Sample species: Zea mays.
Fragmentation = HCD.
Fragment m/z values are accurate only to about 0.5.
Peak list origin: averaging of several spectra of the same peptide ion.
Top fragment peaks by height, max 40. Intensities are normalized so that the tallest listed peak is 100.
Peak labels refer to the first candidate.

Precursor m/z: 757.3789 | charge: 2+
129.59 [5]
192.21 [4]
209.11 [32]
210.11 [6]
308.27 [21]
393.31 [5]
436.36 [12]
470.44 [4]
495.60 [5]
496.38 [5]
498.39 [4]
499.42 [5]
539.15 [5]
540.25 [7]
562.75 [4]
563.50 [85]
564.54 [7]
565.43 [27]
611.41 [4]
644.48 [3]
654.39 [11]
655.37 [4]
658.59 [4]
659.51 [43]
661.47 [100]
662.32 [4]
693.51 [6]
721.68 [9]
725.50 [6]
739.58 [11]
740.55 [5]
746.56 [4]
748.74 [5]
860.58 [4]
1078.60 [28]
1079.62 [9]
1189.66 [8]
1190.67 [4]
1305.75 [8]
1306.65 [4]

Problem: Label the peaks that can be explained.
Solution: 470.44 is y4+, 654.39 is y6+, 725.50 is y7+, 1078.60 is y10+, 1305.75 is y12+, 209.11 is b2+, 308.27 is b3+, 436.36 is b4+, 661.47 is b6+, 860.58 is b8+, 1189.66 is y11-NH3+, 192.21 is b2-NH3+, 644.48 is b6-NH3+, 655.37 is y6+ 13C, 662.32 is b6+ 13C, 1079.62 is y10+ 13C, 1190.67 is y11-NH3+ 13C, 1306.65 is y12+ 13C

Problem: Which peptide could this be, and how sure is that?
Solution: AHVQPQQAPSHADK (0.99)

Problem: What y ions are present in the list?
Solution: y4, y6, y7, y10 and y12.

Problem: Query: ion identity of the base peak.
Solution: mz=661.47; ion=b6+; description=the first 6 residues (AHVQPQ), charge 1+